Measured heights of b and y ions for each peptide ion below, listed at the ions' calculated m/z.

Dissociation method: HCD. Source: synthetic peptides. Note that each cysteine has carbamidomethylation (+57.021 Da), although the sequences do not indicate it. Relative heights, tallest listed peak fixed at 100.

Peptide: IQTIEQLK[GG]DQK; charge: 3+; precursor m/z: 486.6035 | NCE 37
147.113|91 (y(1))
242.150|71 (b(2))
275.171|62 (y(2))
343.198|48 (b(3))
390.198|73 (y(3))
585.324|13 (b(5))
632.336|100 (y(4))
745.420|64 (y(5))
873.479|18 (y(6))
1002.521|62 (y(7))

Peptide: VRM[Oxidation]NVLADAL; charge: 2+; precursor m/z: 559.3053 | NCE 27
132.102|34 (y(1))
203.139|53 (y(2))
308.665|23 (b(5)^2)
318.166|16 (y(3))
365.207|24 (b(6)^2)
389.203|8 (y(4))
400.726|14 (b(7)^2)
458.239|73 (b(8)^2)
493.758|25 (b(9)^2)
502.287|9 (y(5))
517.255|7 (b(4))
616.324|49 (b(5))
729.408|57 (b(6))
800.445|62 (b(7))
915.472|100 (b(8))
986.509|54 (b(9))

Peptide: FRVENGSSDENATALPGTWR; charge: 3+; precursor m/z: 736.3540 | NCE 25
175.119|3 (y(1))
308.664|16 (y(5)^2)
365.206|5 (y(6)^2)
451.248|3 (y(8)^2)
519.267|3 (y(4))
532.288|4 (b(4))
561.247|4 (b(10)^2)
616.320|100 (y(5))
618.268|7 (b(11)^2)
653.787|33 (b(12)^2)
704.310|10 (b(13)^2)
729.404|28 (y(6))
739.829|17 (b(14)^2)
790.384|4 (b(7))
796.371|6 (b(15)^2)
800.441|31 (y(7))
877.416|4 (b(8))
901.489|30 (y(8))
972.526|8 (y(9))
992.443|5 (b(9))
1016.972|2 (b(19)^2)
1086.569|3 (y(10))
1121.486|7 (b(10))
1235.529|3 (b(11))
1306.566|5 (b(12))
1478.651|4 (b(14))
1591.735|6 (b(15))

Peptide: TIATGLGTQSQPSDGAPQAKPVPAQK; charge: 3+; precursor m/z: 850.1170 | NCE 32
147.113|5 (y(1))
215.139|64 (b(2))
275.171|9 (y(2))
286.176|25 (b(3))
346.208|5 (y(3))
387.224|7 (b(4))
443.261|100 (y(4))
532.317|35 (y(10)^2)
542.330|3 (y(5))
557.329|5 (b(6))
567.835|2 (y(11)^2)
596.346|16 (y(12)^2)
614.351|2 (b(7))
639.382|61 (y(6))
653.859|3 (y(13)^2)
697.375|8 (y(14)^2)
715.398|4 (b(8))
745.902|77 (y(15)^2)
767.477|13 (y(7))
809.931|5 (y(16)^2)
838.515|11 (y(8))
853.447|22 (y(17)^2)
930.489|1 (b(10))
966.573|2 (y(9))
968.000|8 (y(19)^2)
996.511|21 (y(20)^2)
1053.053|6 (y(21)^2)
1053.545|7 (b(22)^2)
1058.548|2 (b(11))
1063.626|60 (y(10))
1081.564|11 (y(22)^2)
1132.088|6 (y(23)^2)
1134.663|3 (y(11))
1167.606|9 (y(24)^2)
1191.684|18 (y(12))
1306.711|5 (y(13))
1393.743|4 (y(14))
1490.796|49 (y(15))
1705.887|4 (y(17))

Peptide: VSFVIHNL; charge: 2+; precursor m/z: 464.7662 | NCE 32
132.102|30 (y(1))
187.108|38 (b(2))
246.145|10 (y(2))
334.176|21 (b(3))
371.716|2 (y(6)^2)
383.204|100 (y(3))
496.288|42 (y(4))
595.356|30 (y(5))
742.425|24 (y(6))
829.457|33 (y(7))

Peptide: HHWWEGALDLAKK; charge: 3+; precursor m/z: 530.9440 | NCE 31
138.066|1 (b(2)^2)
147.113|27 (y(1))
230.168|3 (y(4)^2)
231.106|2 (b(3)^2)
275.125|80 (b(2))
275.208|26 (y(2))
287.682|6 (y(5)^2)
324.146|71 (b(4)^2)
344.224|32 (y(6)^2)
346.245|27 (y(3))
379.742|14 (y(7)^2)
388.667|44 (b(5)^2)
408.253|34 (y(8)^2)
417.178|78 (b(6)^2)
452.696|44 (b(7)^2)
459.329|47 (y(4))
461.204|48 (b(3))
472.774|7 (y(9)^2)
509.238|4 (b(8)^2)
565.814|5 (y(10)^2)
566.752|20 (b(9)^2)
574.356|100 (y(5))
623.294|2 (b(10)^2)
647.284|50 (b(4))
658.854|11 (y(11)^2)
687.440|66 (y(6))
722.860|3 (b(12)^2)
727.383|14 (y(12)^2)
758.477|23 (y(7))
776.326|17 (b(5))
815.499|95 (y(8))
833.348|25 (b(6))
904.385|40 (b(7))
944.541|28 (y(9))
1017.469|2 (b(8))
1130.620|4 (y(10))
1132.496|5 (b(9))
1316.617|2 (b(11))

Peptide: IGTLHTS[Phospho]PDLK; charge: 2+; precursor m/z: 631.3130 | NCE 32
147.113|45 (y(1))
171.113|11 (b(2))
260.197|100 (y(2))
272.160|29 (b(3))
375.224|6 (y(3))
439.194|12 (y(7)^2)
472.277|56 (y(4))
495.736|9 (y(8)^2)
522.303|29 (b(5))
546.260|9 (y(9)^2)
574.771|16 (y(10)^2)
623.351|7 (b(6))
790.349|6 (b(7))
877.382|28 (y(7))
990.466|6 (y(8))
1002.429|30 (b(9))
1115.513|6 (b(10))

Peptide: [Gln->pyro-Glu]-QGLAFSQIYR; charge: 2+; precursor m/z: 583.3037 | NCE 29
175.119|16 (y(1))
282.145|34 (b(3))
333.682|1 (y(5)^2)
338.182|20 (y(2))
353.182|50 (b(4))
407.216|4 (y(6)^2)
442.735|2 (y(7)^2)
451.266|15 (y(3))
500.250|9 (b(5))
579.325|20 (y(4))
587.282|4 (b(6))
666.357|100 (y(5))
813.425|52 (y(6))
828.425|3 (b(8))
884.462|8 (y(7))

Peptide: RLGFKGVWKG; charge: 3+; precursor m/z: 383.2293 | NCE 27
204.134|27 (y(2))
245.145|2 (y(4)^2)
270.192|3 (b(2))
273.655|1 (y(5)^2)
301.692|5 (b(5)^2)
327.214|32 (b(3))
330.203|14 (b(6)^2)
337.703|9 (y(6)^2)
379.737|13 (b(7)^2)
390.214|40 (y(3))
472.777|21 (b(8)^2)
474.282|100 (b(4))
489.282|9 (y(4))
536.824|3 (b(9)^2)
546.303|54 (y(5))
602.377|22 (b(5))
659.399|7 (b(6))
674.398|4 (y(6))
758.467|10 (b(7))

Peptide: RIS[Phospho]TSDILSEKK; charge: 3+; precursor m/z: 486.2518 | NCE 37
147.113|27 (y(1))
270.192|42 (b(2))
275.208|57 (y(2))
302.687|7 (y(5)^2)
359.229|2 (y(6)^2)
404.250|9 (y(3))
491.282|100 (y(4))
538.238|3 (b(4))
604.366|75 (y(5))
717.451|10 (y(6))
740.297|65 (b(6))
832.477|7 (y(7))
853.382|14 (b(7))

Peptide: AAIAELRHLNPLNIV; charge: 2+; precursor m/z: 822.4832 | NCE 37
143.081|7 (b(2))
231.170|4 (y(2))
256.166|21 (b(3))
327.203|7 (b(4))
431.748|17 (b(8)^2)
456.245|6 (b(5))
460.272|1 (y(8)^2)
488.290|13 (b(9)^2)
538.322|3 (y(9)^2)
545.312|100 (b(10)^2)
555.350|4 (y(5))
569.329|2 (b(6))
593.838|34 (b(11)^2)
650.380|6 (b(12)^2)
707.402|12 (b(13)^2)
725.430|23 (b(7))
763.944|1 (b(14)^2)
862.489|22 (b(8))
975.573|18 (b(9))
1075.637|3 (y(9))
1089.616|59 (b(10))
1188.721|3 (y(10))
1299.753|3 (b(12))
1317.764|3 (y(11))
1388.801|5 (y(12))
1413.796|4 (b(13))

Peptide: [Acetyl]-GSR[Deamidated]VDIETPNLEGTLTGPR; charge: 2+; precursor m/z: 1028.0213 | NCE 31
329.193|13 (y(3))
344.156|34 (b(3))
430.241|4 (y(4))
443.225|28 (b(4))
558.252|26 (b(5))
671.336|5 (b(6))
701.394|19 (y(7))
830.437|4 (y(8))
901.426|3 (b(8))
1154.616|100 (y(11))
1255.664|48 (y(12))
1384.707|51 (y(13))
1612.818|23 (y(15))